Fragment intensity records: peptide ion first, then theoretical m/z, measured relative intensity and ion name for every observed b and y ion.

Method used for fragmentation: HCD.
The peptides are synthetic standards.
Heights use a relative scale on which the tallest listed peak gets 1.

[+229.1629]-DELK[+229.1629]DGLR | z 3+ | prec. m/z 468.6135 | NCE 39
m/z:175.119 | y:0.560 | assignment:y1+
m/z:288.203 | y:0.010 | assignment:y2+
m/z:345.224 | y:0.890 | assignment:y3+
m/z:409.258 | y:0.020 | assignment:y5++
m/z:460.251 | y:0.050 | assignment:y4+
m/z:465.800 | y:0.100 | assignment:y6++
m/z:472.794 | y:0.170 | assignment:b4++
m/z:474.240 | y:0.200 | assignment:b2+
m/z:530.308 | y:1.000 | assignment:b5++
m/z:558.819 | y:0.500 | assignment:b6++
m/z:587.324 | y:0.070 | assignment:b3+
m/z:615.361 | y:0.220 | assignment:b7++

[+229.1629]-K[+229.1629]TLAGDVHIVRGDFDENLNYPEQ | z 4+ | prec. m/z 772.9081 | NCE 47
m/z:147.076 | y:0.360 | assignment:y1+
m/z:276.119 | y:0.080 | assignment:y2+
m/z:294.218 | y:0.050 | assignment:b1++
m/z:344.742 | y:0.140 | assignment:b2++
m/z:373.172 | y:0.380 | assignment:y3+
m/z:401.284 | y:0.160 | assignment:b3++
m/z:427.596 | y:0.070 | assignment:b8+++
m/z:436.802 | y:0.080 | assignment:b4++
m/z:465.313 | y:0.050 | assignment:b5++
m/z:522.826 | y:1.000 | assignment:b6++
m/z:536.235 | y:0.030 | assignment:y4+
m/z:550.347 | y:0.030 | assignment:b11+++
m/z:572.361 | y:0.290 | assignment:b7++
m/z:587.428 | y:0.120 | assignment:b1+
m/z:607.696 | y:0.110 | assignment:b13+++
m/z:640.890 | y:0.250 | assignment:b8++
m/z:656.719 | y:0.010 | assignment:b14+++
m/z:688.476 | y:0.050 | assignment:b2+
m/z:695.062 | y:0.210 | assignment:b15+++
m/z:697.432 | y:0.040 | assignment:b9++
m/z:738.076 | y:0.030 | assignment:b16+++
m/z:746.966 | y:0.020 | assignment:b10++
m/z:776.090 | y:0.040 | assignment:b17+++
m/z:801.560 | y:0.040 | assignment:b3+
m/z:825.017 | y:0.010 | assignment:b11++
m/z:872.597 | y:0.030 | assignment:b4+
m/z:911.041 | y:0.050 | assignment:b13++
m/z:929.618 | y:0.010 | assignment:b5+
m/z:1042.089 | y:0.090 | assignment:b15++
m/z:1044.645 | y:0.240 | assignment:b6+
m/z:1106.610 | y:0.020 | assignment:b16++
m/z:1143.714 | y:0.070 | assignment:b7+
m/z:1163.631 | y:0.030 | assignment:b17++
m/z:1280.773 | y:0.010 | assignment:b8+

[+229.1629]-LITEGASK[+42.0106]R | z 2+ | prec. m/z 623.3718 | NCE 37
m/z:175.119 | y:0.790 | assignment:y1+
m/z:343.254 | y:1.000 | assignment:b1+
m/z:345.224 | y:0.060 | assignment:y2+
m/z:456.338 | y:0.470 | assignment:b2+
m/z:503.294 | y:0.050 | assignment:y4+
m/z:557.386 | y:0.210 | assignment:b3+
m/z:560.315 | y:0.570 | assignment:y5+
m/z:686.429 | y:0.260 | assignment:b4+
m/z:689.358 | y:0.140 | assignment:y6+
m/z:743.450 | y:0.270 | assignment:b5+
m/z:790.405 | y:0.550 | assignment:y7+
m/z:814.487 | y:0.330 | assignment:b6+
m/z:901.519 | y:0.250 | assignment:b7+
m/z:903.489 | y:0.620 | assignment:y8+

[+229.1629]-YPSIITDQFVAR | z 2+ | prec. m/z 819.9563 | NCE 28
m/z:175.119 | y:0.100 | assignment:y1+
m/z:246.156 | y:0.010 | assignment:y2+
m/z:345.224 | y:0.010 | assignment:y3+
m/z:393.234 | y:1.000 | assignment:b1+
m/z:490.286 | y:0.020 | assignment:b2+
m/z:577.318 | y:0.030 | assignment:b3+
m/z:620.352 | y:0.490 | assignment:y5+
m/z:623.843 | y:0.040 | assignment:y11++
m/z:690.402 | y:0.070 | assignment:b4+
m/z:735.378 | y:0.030 | assignment:y6+
m/z:803.486 | y:0.090 | assignment:b5+
m/z:836.426 | y:0.070 | assignment:y7+
m/z:904.534 | y:0.030 | assignment:b6+
m/z:949.510 | y:0.070 | assignment:y8+
m/z:1019.561 | y:0.300 | assignment:b7+
m/z:1062.594 | y:0.020 | assignment:y9+
m/z:1147.620 | y:0.040 | assignment:b8+
m/z:1149.626 | y:0.030 | assignment:y10+
m/z:1246.679 | y:0.860 | assignment:y11+
m/z:1294.688 | y:0.030 | assignment:b9+
m/z:1393.756 | y:0.020 | assignment:b10+
m/z:1464.794 | y:0.030 | assignment:b11+

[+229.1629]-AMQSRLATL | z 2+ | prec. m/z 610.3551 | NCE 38
m/z:132.102 | y:0.181 | assignment:y1+
m/z:233.150 | y:0.723 | assignment:y2+
m/z:301.207 | y:0.675 | assignment:b1+
m/z:304.187 | y:0.072 | assignment:y3+
m/z:402.223 | y:1.000 | assignment:b5++
m/z:432.248 | y:0.566 | assignment:b2+
m/z:458.765 | y:0.217 | assignment:b6++
m/z:494.284 | y:0.530 | assignment:b7++
m/z:544.808 | y:0.446 | assignment:b8++
m/z:560.306 | y:0.928 | assignment:b3+
m/z:573.372 | y:0.108 | assignment:y5+
m/z:647.338 | y:0.277 | assignment:b4+
m/z:660.404 | y:0.181 | assignment:y6+
m/z:788.462 | y:0.265 | assignment:y7+
m/z:919.503 | y:0.566 | assignment:y8+

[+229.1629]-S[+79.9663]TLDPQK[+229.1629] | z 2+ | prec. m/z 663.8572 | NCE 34
m/z:376.276 | y:0.170 | assignment:y1+
m/z:397.169 | y:0.080 | assignment:b1+
m/z:504.334 | y:0.030 | assignment:y2+
m/z:601.387 | y:1.000 | assignment:y3+
m/z:611.300 | y:0.020 | assignment:b3+
m/z:716.414 | y:0.050 | assignment:y4+
m/z:726.327 | y:0.240 | assignment:b4+
m/z:829.498 | y:0.020 | assignment:y5+
m/z:930.546 | y:0.030 | assignment:y6+

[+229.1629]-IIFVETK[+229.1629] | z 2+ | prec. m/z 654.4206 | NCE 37
m/z:343.254 | y:1.000 | assignment:b1+
m/z:376.276 | y:0.580 | assignment:y1+
m/z:456.338 | y:0.580 | assignment:b2+
m/z:477.323 | y:0.400 | assignment:y2+
m/z:603.407 | y:0.500 | assignment:b3+
m/z:606.366 | y:0.430 | assignment:y3+
m/z:702.475 | y:0.260 | assignment:b4+
m/z:705.434 | y:0.360 | assignment:y4+
m/z:831.518 | y:0.220 | assignment:b5+
m/z:852.503 | y:0.470 | assignment:y5+
m/z:932.565 | y:0.110 | assignment:b6+
m/z:965.587 | y:0.550 | assignment:y6+

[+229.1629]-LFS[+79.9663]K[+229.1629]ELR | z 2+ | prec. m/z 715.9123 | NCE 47
m/z:175.119 | y:1.000 | assignment:y1+
m/z:288.203 | y:0.840 | assignment:y2+
m/z:343.254 | y:0.840 | assignment:b1+
m/z:417.246 | y:0.080 | assignment:y3+
m/z:490.323 | y:0.280 | assignment:b2+
m/z:774.503 | y:0.080 | assignment:y4+